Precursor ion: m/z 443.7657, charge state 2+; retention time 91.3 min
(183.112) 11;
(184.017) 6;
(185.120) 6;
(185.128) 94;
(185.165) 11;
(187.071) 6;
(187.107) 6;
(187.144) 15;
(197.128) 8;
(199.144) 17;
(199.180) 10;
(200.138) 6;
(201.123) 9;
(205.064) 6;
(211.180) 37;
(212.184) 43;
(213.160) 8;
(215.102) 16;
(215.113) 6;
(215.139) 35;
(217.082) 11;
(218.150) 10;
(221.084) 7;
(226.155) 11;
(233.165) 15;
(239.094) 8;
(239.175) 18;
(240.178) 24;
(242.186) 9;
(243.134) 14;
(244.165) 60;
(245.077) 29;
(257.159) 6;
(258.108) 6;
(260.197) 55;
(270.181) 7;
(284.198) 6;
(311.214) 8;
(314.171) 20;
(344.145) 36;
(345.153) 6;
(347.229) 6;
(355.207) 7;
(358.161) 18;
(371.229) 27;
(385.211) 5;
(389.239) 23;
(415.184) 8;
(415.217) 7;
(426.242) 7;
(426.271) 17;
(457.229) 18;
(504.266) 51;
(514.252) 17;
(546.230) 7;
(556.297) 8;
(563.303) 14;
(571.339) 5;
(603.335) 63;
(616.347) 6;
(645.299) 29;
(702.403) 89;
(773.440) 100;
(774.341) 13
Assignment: IAVVDELK
Reliability: 0.99
Not ruled out: none in contention
Modified residues: none
Elemental formula: C40H71N9O13
Theoretical neutral mass: 885.5171 Da
Species: Chlorobaculum tepidum
Precursor neutral mass: 885.517 Da
Residues whose order the peaks leave open: L7-K8
Peak labels:
(183.112) 11 [?];
(184.017) 6 [?];
(185.120) 6 [?];
(185.128) 94 [b(2)];
(185.165) 11 [?];
(187.071) 6 [?];
(187.107) 6 [int(VD-28)];
(187.144) 15 [?];
(197.128) 8 [?];
(199.144) 17 [int(VV)];
(199.180) 10 [?];
(200.138) 6 [?];
(201.123) 9 [?];
(205.064) 6 [?];
(211.180) 37 [?];
(212.184) 43 [?];
(213.160) 8 [?];
(215.102) 16 [int(VD)];
(215.113) 6 [?];
(215.139) 35 [int(EL-28)];
(217.082) 11 [int(DE-28)];
(218.150) 10 [?];
(221.084) 7 [?];
(226.155) 11 [?];
(233.165) 15 [?];
(239.094) 8 [?];
(239.175) 18 [?];
(240.178) 24 [?];
(242.186) 9 [y(2)-18];
(243.134) 14 [int(EL)];
(244.165) 60 [?];
(245.077) 29 [int(DE)];
(257.159) 6 [?];
(258.108) 6 [?];
(260.197) 55 [y(2)];
(270.181) 7 [int(AVV)];
(284.198) 6 [b(3)];
(311.214) 8 [?];
(314.171) 20 [int(VVD)];
(344.145) 36 [int(VDE)];
(345.153) 6 [?];
(347.229) 6 [?];
(355.207) 7 [?];
(358.161) 18 [int(DEL)];
(371.229) 27 [y(3)-18];
(385.211) 5 [int(AVVD)];
(389.239) 23 [y(3)];
(415.184) 8 [?];
(415.217) 7 [?];
(426.242) 7 [?];
(426.271) 17 [?];
(457.229) 18 [int(VDEL)];
(504.266) 51 [y(4)];
(514.252) 17 [?];
(546.230) 7 [?];
(556.297) 8 [?];
(563.303) 14 [?];
(571.339) 5 [?];
(603.335) 63 [y(5)];
(616.347) 6 [?];
(645.299) 29 [?];
(702.403) 89 [y(6)];
(773.440) 100 [y(7)];
(774.341) 13 [?]

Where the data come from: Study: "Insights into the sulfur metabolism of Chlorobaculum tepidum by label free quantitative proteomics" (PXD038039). The origin of the sample is Chlorobaculum tepidum TLS. Conditions of this sample: material: whole cell lysate; time: 40 hours post incubation. Cleaved with trypsin. The fragmentation method was HCD.